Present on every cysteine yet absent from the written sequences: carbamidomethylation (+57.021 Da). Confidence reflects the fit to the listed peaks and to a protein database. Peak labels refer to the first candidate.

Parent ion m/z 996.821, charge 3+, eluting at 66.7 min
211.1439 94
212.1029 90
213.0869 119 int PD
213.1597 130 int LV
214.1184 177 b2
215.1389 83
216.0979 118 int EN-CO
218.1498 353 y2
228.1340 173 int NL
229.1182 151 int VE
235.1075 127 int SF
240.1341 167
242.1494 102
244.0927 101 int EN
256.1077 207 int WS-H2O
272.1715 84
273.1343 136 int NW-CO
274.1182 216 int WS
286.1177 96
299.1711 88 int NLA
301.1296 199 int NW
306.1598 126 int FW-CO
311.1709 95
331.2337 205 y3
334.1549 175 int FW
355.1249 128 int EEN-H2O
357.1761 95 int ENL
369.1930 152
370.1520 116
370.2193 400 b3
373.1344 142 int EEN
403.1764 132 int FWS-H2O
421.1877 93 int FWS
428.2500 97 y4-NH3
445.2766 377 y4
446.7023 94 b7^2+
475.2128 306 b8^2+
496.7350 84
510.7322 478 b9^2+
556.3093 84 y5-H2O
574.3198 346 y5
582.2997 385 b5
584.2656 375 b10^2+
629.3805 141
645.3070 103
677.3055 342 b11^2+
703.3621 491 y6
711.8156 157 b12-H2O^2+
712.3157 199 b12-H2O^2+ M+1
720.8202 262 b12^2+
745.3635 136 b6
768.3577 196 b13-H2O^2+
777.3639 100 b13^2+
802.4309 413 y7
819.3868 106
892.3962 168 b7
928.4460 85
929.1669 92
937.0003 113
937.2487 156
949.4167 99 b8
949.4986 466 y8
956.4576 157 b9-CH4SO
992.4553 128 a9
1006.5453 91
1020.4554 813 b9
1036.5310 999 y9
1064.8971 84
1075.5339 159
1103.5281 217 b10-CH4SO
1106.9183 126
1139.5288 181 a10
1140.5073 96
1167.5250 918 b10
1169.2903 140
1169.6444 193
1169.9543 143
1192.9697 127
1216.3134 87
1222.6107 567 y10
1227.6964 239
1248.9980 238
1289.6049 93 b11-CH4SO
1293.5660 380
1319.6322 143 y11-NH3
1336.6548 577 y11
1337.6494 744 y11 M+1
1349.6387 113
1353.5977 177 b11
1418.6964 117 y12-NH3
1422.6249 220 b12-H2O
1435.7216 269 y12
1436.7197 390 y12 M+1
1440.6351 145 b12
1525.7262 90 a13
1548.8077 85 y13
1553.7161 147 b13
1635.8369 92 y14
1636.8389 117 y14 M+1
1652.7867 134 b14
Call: NVRPDYM(ox)GAFWSLVNWSFVEENLAK (0.99)
Formula: C138H198N34O39S | Monoisotopic mass: 2987.4276 Da | Intensity explained: 80% | Bond coverage: 21 of 24 | Species: Aliivibrio salmonicida | Observed mass: 2987.441 Da | Residues whose order the peaks leave open: N1-V2, P4-D5, A24-K25

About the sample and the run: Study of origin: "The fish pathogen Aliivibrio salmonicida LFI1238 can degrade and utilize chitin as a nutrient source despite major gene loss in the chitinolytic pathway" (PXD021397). The specimen is from Aliivibrio salmonicida LFI1238. Experimental condition: strain: LFI1238; medium: minimal medium with 1% beta-chitin as sole carbon source; time: mid-exponential phase. The enzyme used for digestion was trypsin. Setup: Q Exactive, HCD.